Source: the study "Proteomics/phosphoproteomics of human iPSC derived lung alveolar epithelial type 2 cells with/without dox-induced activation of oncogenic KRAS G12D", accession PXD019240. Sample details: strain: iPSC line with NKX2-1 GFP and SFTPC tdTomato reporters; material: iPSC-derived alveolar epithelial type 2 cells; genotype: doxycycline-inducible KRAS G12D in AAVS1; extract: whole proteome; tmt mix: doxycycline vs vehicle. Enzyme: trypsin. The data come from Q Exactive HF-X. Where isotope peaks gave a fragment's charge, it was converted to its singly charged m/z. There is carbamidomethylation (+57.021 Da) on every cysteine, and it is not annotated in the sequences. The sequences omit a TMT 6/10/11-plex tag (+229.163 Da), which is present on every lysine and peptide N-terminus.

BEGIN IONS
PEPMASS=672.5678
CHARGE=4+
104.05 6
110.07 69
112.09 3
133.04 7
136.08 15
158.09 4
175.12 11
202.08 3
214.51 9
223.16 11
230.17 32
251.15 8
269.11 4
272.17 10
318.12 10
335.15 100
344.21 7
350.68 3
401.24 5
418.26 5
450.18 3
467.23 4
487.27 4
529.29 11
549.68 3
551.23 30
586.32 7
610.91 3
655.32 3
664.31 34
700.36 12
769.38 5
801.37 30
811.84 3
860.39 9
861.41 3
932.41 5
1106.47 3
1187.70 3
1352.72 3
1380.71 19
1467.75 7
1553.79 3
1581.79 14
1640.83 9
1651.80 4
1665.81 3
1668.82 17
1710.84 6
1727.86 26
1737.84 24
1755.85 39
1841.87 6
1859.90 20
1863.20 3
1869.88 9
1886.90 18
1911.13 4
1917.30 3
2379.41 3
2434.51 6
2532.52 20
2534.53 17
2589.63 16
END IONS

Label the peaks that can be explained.
175.12 -> y1, 335.15 -> y2, 450.18 -> y3, 551.23 -> y4, 664.31 -> y5, 801.37 -> y6, 932.41 -> y7, 1106.47 -> y9, 344.21 -> b1, 401.24 -> b2, 529.29 -> b3, 586.32 -> b4, 700.36 -> b5, 860.39 -> b6, 1380.71 -> b8, 1467.75 -> b9, 1581.79 -> b10, 1668.82 -> b11, 1755.85 -> b12, 1886.90 -> b13, 158.09 -> y1-NH3, 318.12 -> y2-NH3, 1651.80 -> b11-NH3, 1737.84 -> b12-H2O, 1869.88 -> b13-NH3, 1352.72 -> a8, 1553.79 -> a10, 1640.83 -> a11, 1727.86 -> a12, 202.08 -> int(SN), 223.16 -> int(HI-CO), 251.15 -> int(HI), 269.11 -> int(MH), 467.23 -> int(HITD), 104.05 -> imm(M), 110.07 -> imm(H), 112.09 -> imm(R-NH3), 133.04 -> imm(C(cam)), 136.08 -> imm(Y), 230.17 -> whole tag

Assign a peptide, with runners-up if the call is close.
NGQGNCYKSNSSMHITDCR
ID confidence: 0.99

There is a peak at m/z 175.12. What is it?
The ion observed at m/z 175.12 is y1. It represents the last residue (R), charge 1+.

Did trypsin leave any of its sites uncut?
1 missed: after K8.